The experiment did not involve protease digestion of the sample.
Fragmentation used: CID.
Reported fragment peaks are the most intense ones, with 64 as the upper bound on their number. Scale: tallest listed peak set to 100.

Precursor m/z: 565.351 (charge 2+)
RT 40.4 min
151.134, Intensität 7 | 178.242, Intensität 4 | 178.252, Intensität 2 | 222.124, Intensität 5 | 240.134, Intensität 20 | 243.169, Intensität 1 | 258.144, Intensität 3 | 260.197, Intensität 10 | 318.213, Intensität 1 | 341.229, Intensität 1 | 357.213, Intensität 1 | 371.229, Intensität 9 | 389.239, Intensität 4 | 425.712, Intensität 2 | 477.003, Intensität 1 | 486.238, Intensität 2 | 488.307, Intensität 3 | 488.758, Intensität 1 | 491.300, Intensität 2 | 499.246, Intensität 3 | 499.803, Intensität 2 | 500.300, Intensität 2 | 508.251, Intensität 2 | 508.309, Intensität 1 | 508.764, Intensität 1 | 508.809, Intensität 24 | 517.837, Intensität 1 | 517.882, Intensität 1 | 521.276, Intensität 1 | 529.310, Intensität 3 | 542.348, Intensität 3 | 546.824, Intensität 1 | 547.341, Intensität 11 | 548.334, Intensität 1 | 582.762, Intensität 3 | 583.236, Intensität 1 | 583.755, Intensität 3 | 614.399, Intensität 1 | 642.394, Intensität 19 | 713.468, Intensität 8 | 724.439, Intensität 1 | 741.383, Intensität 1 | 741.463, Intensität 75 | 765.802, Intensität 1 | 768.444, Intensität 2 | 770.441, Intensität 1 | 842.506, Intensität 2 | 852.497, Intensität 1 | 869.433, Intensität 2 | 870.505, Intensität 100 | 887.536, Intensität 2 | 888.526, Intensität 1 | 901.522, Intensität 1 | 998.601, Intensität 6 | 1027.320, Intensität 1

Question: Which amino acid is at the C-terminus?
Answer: Leucine or isoleucine (L/I).

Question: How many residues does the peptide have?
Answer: It has 10 residues.

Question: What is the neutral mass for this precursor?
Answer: 1128.687 Da, obtained as 2 × (m/z − 1.00728).

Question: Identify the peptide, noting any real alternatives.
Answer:
#1 RLATSLVEKL | 0.99

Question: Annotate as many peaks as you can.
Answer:
m/z 870.51: b8
m/z 741.46: b7
m/z 240.13: internal EK-H2O
m/z 642.39: b6
m/z 260.20: y2
m/z 371.23: y3-H2O
m/z 713.47: a7
m/z 998.60: b9
m/z 389.24: y3
m/z 258.14: internal EK
m/z 488.31: y4
m/z 529.31: b5
m/z 500.30: b9²⁺ 13C
m/z 499.80: b9²⁺
m/z 842.51: y8-H2O
m/z 243.17: y2-NH3
m/z 341.23: b3
m/z 357.21: internal VEK
m/z 614.40: a6
m/z 852.50: b8-H2O
m/z 724.44: b7-NH3

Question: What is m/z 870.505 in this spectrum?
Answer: Peak m/z 870.505 -> b8: the first 8 residues (RLATSLVE), charge 1+.